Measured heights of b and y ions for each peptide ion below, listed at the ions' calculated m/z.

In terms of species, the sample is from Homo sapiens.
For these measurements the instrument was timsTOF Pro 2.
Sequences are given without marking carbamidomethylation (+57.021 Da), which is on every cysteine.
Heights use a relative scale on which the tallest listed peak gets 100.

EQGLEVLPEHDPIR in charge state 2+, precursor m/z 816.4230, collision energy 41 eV
* 385.256;93 "y(3)+"
* 637.342;100 "y(5)+"
* 656.325;83 "b(6)+"
* 766.384;82 "y(6)+"
* 769.409;77 "b(7)+"
* 863.437;54 "y(7)+"
* 866.462;95 "b(8)+"
* 976.521;55 "y(8)+"
* 1204.632;35 "y(10)+"
* 1247.590;17 "b(11)+"

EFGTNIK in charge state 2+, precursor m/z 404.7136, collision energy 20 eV
* 260.197;9 "y(2)+"
* 374.240;26 "y(3)+"
* 475.287;19 "y(4)+"
* 532.309;100 "y(5)+"
* 679.377;19 "y(6)+"

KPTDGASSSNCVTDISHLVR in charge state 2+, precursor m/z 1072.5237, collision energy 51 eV
* 327.203;42 "b(3)+"
* 442.230;56 "b(4)+"
* 524.330;57 "y(4)+"
* 570.288;13 "b(6)+"
* 611.362;59 "y(5)+"
* 724.446;100 "y(6)+"
* 839.473;88 "y(7)+"
* 940.521;43 "y(8)+"
* 1305.574;50 "b(13)+"
* 1420.601;22 "b(14)+"